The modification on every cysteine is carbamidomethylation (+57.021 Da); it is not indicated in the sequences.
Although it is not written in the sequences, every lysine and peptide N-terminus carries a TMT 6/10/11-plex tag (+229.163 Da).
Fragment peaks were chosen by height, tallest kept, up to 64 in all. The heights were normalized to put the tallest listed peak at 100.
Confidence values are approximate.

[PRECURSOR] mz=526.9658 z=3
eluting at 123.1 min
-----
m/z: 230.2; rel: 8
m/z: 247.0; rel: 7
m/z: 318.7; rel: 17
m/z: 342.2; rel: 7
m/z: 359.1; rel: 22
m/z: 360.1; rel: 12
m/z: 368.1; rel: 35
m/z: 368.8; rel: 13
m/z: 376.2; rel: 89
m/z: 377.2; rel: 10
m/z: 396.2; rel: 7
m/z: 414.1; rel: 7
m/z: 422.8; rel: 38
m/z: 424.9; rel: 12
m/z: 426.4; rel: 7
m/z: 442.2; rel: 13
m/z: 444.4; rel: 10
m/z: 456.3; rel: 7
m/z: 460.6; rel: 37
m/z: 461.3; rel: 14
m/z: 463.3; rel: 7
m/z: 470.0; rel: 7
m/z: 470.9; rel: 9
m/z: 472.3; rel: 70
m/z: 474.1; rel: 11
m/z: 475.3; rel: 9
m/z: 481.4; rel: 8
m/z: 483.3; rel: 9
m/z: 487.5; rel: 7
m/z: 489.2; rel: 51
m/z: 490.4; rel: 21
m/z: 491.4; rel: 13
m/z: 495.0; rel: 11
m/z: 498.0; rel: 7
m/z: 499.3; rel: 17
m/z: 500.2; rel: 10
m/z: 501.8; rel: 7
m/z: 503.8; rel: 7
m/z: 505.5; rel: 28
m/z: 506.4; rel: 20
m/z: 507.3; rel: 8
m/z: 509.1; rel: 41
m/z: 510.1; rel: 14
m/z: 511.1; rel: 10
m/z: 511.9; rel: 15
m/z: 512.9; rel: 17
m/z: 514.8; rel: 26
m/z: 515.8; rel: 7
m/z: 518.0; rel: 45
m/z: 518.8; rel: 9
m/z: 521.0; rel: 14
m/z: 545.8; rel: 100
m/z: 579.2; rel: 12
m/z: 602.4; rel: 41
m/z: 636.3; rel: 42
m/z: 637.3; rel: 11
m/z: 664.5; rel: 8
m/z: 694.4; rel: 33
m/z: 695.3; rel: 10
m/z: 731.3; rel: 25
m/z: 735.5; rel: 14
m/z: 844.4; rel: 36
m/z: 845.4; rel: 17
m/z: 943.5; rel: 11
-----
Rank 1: DEEGAIVM(+15.99)LK [99%]
PTMs: oxidation on M8
Elemental formula: C63[13C]8H121N13[15N]2O22S
Calculated monoisotopic mass: 1577.8740 Da
Mass error: +1.0 ppm
Explained intensity: 57%
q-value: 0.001
Protein match: Spectrin beta chain, erythrocytic (Sptb, P15508)
Protein positions: 1607-1616
Protein's organism: Mus musculus
Assigned peaks: b8++ (545.8), y1 (376.2), b7++ (472.3), y2 (489.2), y3 (636.3), b9++ (602.4), b6++ (422.8), y6++ (460.6), b6 (844.4), y4++ (368.1), b5 (731.3), y2 isotope (490.4), b6 isotope (845.4), y3++ (318.7), y4 (735.5), parent-H2O+++ (521.0), y5++ (424.9), b7 (943.5), b2 (474.1), y3 isotope (637.3), y1 isotope (377.2), b7-H2O++ (463.3), b2-H2O (456.3)

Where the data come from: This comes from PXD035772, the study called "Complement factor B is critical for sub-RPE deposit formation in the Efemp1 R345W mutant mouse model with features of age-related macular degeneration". Derived from Mus musculus. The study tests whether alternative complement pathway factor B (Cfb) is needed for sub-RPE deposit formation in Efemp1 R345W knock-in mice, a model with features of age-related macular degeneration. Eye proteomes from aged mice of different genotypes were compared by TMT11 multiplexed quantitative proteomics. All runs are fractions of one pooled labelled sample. Whole eyes minus lens; reduction, alkylation, ethanol-chloroform precipitation, trypsin digestion, TMT11 labelling, pooled, high-pH reversed-phase fractionation into 12 fractions, SPS-MS3 on Orbitrap Fusion Lumos. Digestion: trypsin. Instrument = Orbitrap Fusion Lumos; fragmentation = CID. Fragments were measured at unit resolution, so match them within 0.5 m/z.